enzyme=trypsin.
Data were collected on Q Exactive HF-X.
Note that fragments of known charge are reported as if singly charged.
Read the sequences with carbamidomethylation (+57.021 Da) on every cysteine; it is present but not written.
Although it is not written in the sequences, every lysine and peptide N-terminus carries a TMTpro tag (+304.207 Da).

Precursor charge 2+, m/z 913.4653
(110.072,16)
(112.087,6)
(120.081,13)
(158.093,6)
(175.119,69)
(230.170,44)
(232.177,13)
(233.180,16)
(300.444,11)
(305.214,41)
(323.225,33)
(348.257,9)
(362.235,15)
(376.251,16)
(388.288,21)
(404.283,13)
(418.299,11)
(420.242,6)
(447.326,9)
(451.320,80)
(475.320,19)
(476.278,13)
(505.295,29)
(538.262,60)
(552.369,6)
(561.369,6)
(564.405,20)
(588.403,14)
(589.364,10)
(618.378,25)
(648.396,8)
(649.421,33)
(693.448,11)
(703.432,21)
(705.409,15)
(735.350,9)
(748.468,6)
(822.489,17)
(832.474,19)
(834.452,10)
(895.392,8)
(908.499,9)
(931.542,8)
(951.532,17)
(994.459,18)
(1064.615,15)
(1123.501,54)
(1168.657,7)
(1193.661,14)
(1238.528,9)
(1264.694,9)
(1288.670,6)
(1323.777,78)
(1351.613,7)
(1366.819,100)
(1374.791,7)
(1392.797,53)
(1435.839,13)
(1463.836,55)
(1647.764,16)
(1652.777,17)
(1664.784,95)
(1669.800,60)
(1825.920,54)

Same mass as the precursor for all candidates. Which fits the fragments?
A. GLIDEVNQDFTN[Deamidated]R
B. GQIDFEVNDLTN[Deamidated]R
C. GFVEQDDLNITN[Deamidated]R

Selected: A, GLIDEVNQDFTN[Deamidated]R.

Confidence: high
Ions assigned: y1+ 175.119; y4+ 538.262; y7+ 895.392; y8+ 994.459; y9+ 1123.501; y10+ 1238.528; y11+ 1351.613; b1+ 362.235; b2+ 475.320; b3+ 588.403; b4+ 703.432; b5+ 832.474; b6+ 931.542; b9+ 1288.670; y1-NH3+ 158.093; a2+ 447.326; p+ 1825.920; imm(R-NH3) 112.087; imm(F) 120.081; intact tag 305.214